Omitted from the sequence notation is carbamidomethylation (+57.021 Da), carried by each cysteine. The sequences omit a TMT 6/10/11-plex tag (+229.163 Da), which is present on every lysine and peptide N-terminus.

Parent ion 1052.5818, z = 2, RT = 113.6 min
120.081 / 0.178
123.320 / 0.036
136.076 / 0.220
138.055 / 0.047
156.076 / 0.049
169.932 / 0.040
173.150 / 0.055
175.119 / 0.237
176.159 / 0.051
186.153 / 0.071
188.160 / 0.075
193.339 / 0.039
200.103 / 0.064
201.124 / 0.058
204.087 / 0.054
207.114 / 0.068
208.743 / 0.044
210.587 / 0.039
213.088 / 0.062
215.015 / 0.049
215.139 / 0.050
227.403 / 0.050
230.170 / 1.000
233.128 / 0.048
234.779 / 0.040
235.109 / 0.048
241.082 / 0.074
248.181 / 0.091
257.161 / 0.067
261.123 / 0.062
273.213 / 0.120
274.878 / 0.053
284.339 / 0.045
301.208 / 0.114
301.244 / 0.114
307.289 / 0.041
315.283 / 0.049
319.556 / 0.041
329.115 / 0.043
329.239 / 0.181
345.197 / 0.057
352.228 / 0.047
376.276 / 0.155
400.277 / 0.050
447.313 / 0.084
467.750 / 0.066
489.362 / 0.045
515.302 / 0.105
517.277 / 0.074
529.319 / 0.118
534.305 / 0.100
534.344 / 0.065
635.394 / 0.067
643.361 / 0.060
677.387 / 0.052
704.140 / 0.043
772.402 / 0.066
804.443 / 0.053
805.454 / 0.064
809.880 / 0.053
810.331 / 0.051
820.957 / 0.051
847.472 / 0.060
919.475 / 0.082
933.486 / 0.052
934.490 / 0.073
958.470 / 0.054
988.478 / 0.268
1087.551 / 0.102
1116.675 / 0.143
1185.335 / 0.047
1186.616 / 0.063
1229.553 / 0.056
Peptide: VQGEETDVVLSLAPYVR, probability 99%
Cleavages seen: 9 of 16 | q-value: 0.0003 | Source protein: Neural cell adhesion molecule L1-like protein (Chl1, P70232) | Protein positions: 665-681 | Protein's organism: Mus musculus | Order not fixed by the main ion series: Q2-E4, T6-D7, S11-A13, P14-V16
Identified fragments: 230.170 tag ion; 988.478 b(7)+; 175.119 y(1)+; 136.076 immonium Y; 329.239 b(1)+; 1116.675 y(10)+; 301.244 a(1)+; 1087.551 b(8)+; 534.305 y(4)+; 517.277 y(4)-NH3+; 257.161 y(2)-NH3+; 772.402 b(5)+; 805.454 y(7)+; 1186.616 b(9)+; 643.361 b(4)+

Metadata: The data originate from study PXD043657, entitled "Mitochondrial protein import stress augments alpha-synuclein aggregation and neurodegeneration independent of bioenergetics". Material from Mus musculus was analysed. Conditions of this sample: material: spinal cord, Triton X-100 insoluble fraction; extract: 0.5% Triton X-100 insoluble fraction. Protein digestion was performed with trypsin. Measurements were performed with Orbitrap Fusion Lumos as the instrument.